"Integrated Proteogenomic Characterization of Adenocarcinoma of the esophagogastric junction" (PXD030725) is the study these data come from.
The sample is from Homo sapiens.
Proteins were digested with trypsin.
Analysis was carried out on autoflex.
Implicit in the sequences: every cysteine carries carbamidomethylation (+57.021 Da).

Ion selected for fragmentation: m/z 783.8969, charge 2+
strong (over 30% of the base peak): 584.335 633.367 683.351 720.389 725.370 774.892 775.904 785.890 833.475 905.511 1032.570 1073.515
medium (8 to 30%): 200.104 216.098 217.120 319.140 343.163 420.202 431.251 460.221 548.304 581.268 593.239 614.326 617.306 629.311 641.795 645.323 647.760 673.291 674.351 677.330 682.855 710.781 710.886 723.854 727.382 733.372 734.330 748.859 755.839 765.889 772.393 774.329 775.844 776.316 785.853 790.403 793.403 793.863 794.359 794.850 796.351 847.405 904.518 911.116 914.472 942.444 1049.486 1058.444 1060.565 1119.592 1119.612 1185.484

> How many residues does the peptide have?
16 amino acid residues.

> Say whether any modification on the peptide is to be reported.
No modification to report.

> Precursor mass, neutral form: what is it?
1565.779 Da, the result of (m/z minus 1.00728) times 2.

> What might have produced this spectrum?
TTSGTSQALSSLNTAK [confident]

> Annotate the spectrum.
y6 633.37 | y14-NH3(2+) 674.35 | y14(2+) 682.86 | y14(2+) 13C 683.35 | y7 720.39 | y15(2+) 733.37 | b8 734.33 | parent-H2O(2+) 774.89 | y8 833.48 | b9 847.41 | y9 904.52 | y10 1032.57 | y11 1119.59

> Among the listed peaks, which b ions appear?
b8 and b9.